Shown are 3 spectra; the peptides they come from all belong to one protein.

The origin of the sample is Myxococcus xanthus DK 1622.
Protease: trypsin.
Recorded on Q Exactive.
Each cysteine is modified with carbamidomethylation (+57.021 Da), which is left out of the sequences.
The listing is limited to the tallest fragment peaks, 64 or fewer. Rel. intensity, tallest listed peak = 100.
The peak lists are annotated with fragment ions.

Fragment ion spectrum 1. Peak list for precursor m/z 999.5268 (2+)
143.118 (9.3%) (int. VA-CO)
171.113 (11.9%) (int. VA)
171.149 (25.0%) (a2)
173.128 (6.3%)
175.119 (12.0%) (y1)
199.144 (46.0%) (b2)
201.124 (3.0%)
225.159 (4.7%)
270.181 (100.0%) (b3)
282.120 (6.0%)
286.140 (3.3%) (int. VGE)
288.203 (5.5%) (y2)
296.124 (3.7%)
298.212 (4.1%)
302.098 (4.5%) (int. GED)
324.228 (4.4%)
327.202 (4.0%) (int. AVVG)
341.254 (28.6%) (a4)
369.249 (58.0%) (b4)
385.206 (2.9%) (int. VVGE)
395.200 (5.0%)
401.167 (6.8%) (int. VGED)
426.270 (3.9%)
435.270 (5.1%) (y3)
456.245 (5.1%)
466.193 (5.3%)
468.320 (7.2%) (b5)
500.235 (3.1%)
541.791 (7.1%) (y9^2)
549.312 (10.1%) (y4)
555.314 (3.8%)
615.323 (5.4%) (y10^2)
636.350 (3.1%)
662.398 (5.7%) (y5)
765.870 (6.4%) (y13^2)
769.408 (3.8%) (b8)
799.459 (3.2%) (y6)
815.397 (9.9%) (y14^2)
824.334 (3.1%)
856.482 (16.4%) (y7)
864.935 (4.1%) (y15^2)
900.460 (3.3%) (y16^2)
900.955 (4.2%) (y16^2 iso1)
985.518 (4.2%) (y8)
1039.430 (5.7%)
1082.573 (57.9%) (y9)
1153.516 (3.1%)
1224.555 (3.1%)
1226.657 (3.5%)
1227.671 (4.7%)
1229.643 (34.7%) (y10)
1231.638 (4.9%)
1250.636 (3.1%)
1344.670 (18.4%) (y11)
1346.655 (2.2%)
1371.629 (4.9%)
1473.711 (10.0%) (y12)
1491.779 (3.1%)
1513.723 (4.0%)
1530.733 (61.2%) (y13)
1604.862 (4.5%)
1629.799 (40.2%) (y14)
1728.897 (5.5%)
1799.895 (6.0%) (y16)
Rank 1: VVAVVGEDFPEGHLNFLR (0.99)

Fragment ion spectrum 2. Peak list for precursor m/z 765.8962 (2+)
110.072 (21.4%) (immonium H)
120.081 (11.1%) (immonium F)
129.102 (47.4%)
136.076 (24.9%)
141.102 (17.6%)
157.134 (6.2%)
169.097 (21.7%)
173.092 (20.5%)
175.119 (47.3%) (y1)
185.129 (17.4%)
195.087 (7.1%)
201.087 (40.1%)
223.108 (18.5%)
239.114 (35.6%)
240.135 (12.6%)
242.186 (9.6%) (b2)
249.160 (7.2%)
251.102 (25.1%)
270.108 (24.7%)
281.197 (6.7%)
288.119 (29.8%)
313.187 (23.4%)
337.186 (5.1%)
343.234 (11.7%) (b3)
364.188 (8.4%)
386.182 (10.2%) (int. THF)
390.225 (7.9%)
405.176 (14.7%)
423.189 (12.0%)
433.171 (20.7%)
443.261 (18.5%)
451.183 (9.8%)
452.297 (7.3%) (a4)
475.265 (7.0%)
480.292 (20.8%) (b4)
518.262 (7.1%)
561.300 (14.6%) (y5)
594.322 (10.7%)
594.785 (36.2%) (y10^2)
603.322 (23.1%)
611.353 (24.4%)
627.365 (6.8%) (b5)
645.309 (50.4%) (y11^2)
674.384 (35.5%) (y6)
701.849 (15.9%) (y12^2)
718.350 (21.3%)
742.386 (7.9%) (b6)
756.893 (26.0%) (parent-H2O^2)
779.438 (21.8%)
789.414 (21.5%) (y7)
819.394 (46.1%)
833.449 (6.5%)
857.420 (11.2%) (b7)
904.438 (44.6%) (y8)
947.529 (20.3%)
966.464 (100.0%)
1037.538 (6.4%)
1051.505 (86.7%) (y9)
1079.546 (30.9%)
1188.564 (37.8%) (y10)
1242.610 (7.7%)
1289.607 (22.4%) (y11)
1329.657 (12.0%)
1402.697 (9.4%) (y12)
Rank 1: KLTHFDDLGSLER (0.99)
Likely also present: AESYIFTDQTQAR/2 at m/z 765.36, with b2 at 201.087; b3 at 288.119; b4 at 451.183; y4 at 475.265; y5 at 603.322; y6 at 718.350; y7 at 819.394; y8 at 966.464; y9 at 1079.546; y10 at 1242.610

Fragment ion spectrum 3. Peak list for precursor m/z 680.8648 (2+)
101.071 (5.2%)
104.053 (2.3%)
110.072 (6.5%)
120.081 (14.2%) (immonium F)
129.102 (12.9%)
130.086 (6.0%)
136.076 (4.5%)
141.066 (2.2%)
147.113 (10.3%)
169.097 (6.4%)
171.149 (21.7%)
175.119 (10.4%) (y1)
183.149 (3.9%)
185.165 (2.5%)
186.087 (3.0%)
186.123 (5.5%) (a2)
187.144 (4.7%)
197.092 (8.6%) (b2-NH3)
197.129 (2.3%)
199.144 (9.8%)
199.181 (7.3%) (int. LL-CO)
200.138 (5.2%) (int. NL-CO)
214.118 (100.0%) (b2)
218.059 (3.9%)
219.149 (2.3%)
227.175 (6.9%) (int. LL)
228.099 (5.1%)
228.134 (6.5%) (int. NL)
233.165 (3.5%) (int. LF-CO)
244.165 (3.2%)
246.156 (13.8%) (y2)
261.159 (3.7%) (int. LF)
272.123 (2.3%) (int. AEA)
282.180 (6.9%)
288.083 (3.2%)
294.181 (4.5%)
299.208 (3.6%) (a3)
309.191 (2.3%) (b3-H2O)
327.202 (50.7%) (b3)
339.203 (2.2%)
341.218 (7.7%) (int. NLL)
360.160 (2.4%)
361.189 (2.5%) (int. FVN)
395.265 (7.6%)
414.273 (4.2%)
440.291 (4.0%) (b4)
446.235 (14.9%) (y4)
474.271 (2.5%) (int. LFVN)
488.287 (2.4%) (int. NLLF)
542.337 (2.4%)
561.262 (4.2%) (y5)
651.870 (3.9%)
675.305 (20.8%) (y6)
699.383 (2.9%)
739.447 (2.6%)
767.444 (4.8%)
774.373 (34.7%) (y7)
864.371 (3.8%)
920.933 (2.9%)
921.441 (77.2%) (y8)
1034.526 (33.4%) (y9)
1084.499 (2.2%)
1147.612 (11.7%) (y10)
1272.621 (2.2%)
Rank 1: VNLLFVNDAEAR (0.99)

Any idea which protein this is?
Kinase, pfkB family (MXAN_3720, Q1D617).

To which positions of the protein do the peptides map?
VVAVVGEDFPEGHLNFLR (44-61), VNLLFVNDAEAR (164-175), KLTHFDDLGSLER (296-308).

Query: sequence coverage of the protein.
That is 43 of 308 residues, so 14%.